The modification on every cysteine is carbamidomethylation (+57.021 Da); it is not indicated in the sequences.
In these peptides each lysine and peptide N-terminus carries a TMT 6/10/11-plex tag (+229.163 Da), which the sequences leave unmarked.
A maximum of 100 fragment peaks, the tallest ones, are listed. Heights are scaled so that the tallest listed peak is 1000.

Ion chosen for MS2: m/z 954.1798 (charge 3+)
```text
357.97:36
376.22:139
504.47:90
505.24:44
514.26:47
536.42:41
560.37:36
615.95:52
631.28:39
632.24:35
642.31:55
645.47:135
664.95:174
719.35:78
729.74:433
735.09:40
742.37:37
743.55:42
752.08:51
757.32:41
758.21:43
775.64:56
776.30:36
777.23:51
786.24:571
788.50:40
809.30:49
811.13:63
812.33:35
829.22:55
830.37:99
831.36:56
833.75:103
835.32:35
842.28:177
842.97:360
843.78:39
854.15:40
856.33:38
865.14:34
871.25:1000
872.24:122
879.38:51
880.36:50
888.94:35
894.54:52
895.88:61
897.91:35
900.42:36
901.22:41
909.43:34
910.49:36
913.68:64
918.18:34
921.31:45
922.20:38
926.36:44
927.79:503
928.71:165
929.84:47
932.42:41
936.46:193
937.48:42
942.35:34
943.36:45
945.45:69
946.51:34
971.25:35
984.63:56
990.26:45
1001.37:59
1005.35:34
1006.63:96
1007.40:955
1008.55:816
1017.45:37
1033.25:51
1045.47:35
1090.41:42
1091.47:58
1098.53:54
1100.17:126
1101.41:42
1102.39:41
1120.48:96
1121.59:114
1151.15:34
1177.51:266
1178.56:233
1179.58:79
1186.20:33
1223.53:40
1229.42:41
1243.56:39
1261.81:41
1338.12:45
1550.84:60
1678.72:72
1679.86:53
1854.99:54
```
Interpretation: GEIIDPFVEVEIIGLPVDCCK - 0.99
Modified residues: only the fixed ones
Elemental formula: C123[13C]8H212N26[15N]2O38S2
Calculated monoisotopic mass: 2859.5168 Da
Matched intensity: 47%
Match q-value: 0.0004
Protein's organism: Homo sapiens
Stretches of unproven order: G1-I4, P6-V10, V17-C20
Peak assignments: b14++ 871.25; y6+ 1007.40; b12++ 786.24; b15++ 927.79; b11++ 729.74; b13++ 842.97; y8+ 1177.51; y8+ M+1 1178.56; b10++ 664.95; y1+ 376.22; y7+ 1120.48; y6++ 504.47; b4+ 642.31; b5+ 757.32; y5+ 910.49

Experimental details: Sampled organism(s): Homo sapiens. Conditions of this sample: material: cells (streptavidin-enriched proximity-labeled proteins); genotype: doxycycline-inducible AT1R-APEX overexpression; extract: biotin-streptavidin enrichment; method: TMT multiplexed labeling, Orbitrap. Protease used: trypsin. Spectra were acquired by CID fragmentation. Fragments were measured at unit resolution, so match them within 0.5 m/z.